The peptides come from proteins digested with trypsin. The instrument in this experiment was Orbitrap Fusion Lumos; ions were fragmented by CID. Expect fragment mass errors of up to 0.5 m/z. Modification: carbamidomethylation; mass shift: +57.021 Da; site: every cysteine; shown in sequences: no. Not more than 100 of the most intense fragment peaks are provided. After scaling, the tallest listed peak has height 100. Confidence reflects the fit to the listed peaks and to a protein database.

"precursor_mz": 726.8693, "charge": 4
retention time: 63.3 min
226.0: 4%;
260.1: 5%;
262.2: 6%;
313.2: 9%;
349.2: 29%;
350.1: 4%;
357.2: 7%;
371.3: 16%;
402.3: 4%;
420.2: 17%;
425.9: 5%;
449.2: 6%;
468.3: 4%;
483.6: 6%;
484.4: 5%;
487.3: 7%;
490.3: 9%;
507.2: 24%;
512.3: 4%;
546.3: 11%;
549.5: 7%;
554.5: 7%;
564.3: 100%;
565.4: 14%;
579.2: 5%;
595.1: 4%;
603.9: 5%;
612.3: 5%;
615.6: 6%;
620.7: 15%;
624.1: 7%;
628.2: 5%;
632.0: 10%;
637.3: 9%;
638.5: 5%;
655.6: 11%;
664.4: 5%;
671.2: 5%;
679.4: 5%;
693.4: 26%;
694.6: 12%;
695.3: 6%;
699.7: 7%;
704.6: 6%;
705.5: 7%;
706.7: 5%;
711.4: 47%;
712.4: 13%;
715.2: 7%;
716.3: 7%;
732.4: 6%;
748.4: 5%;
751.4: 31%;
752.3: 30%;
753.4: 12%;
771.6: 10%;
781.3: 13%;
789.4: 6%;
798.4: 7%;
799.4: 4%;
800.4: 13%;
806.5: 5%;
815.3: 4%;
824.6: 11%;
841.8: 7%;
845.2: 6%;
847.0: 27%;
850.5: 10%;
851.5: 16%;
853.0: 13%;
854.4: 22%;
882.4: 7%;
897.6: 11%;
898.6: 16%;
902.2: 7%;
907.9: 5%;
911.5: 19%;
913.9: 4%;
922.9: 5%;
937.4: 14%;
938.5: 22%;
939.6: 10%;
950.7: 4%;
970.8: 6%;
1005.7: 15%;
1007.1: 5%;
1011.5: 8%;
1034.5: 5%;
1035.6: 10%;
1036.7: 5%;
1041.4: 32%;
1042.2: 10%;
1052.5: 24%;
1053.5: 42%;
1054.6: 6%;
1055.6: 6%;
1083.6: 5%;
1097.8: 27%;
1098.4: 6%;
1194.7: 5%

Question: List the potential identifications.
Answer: MGTLHVDKELVSSQGDGAIAALFGSASSR
Estimated probability: 0.99

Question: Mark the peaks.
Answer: y3 at 349.2, y3 iso1 at 350.1, y4-H2O at 402.3, y4 at 420.2, y5-NH3 at 490.3, y5 at 507.2, y6-H2O at 546.3, y6 at 564.3, y6 iso1 at 565.4, y7-H2O at 693.4, y7-H2O iso1 at 694.6, y7 at 711.4, y7 iso1 at 712.4, b23+++ at 781.3, b24+++ at 800.4, b26+++ at 853.0, y20-H2O++ at 938.5, b20++ at 1005.7, b9 at 1011.5, b21++ at 1041.4, b22++ at 1097.8

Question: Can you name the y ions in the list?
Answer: y3, y4, y5, y6 and y7.

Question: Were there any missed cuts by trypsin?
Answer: 1; cleavage was missed after K8.

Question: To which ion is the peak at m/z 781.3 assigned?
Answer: Ion b23+++ is the peak at m/z 781.3: the first 23 residues (MGTLHVDKELVSSQGDGAIAALF), charge 3+.

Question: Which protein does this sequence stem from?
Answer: DUF5979 domain-containing protein (L860_05800, A0A9X5LTV4), residues 663 to 691; the same sequence is also encoded elsewhere (other genes: 1).